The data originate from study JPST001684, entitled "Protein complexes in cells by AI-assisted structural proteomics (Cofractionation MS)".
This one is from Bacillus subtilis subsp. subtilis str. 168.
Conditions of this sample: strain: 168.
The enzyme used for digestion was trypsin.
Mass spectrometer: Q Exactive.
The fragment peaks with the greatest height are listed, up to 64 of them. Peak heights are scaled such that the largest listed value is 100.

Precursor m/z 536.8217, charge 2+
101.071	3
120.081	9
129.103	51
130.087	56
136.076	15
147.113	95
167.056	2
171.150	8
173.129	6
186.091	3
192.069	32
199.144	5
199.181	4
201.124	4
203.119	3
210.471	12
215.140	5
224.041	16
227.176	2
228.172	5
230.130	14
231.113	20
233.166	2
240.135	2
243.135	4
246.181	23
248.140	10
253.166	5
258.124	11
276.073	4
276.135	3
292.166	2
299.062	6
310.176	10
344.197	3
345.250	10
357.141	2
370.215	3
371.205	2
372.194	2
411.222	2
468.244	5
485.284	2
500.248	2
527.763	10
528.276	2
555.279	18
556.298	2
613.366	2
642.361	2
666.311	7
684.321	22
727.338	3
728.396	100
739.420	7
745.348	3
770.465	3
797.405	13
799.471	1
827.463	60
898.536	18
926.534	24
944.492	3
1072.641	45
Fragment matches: y1-H2O (129.10); y1-NH3 (130.09); y1 (147.11); internal VV-CO (171.15); internal VV (199.14); internal IT (215.14); y2-H2O (228.17); internal EI (243.14); y2 (246.18); b2-NH3 (253.17); y3 (345.25); b5 (613.37); b6 (728.40); a7 (799.47); b7 (827.46); a8 (898.54); b8 (926.53); parent (1072.64)
Suggested sequence: LREITDVVK
How sure: 98%
Modified residues: none | Molecular formula: C47H85N13O15 | Calculated mass: 1071.6288 Da | Precursor mass error: +0.0 ppm | Explained intensity: 62% | Protein's organism: Bacillus subtilis | Neutral mass: 1071.629 Da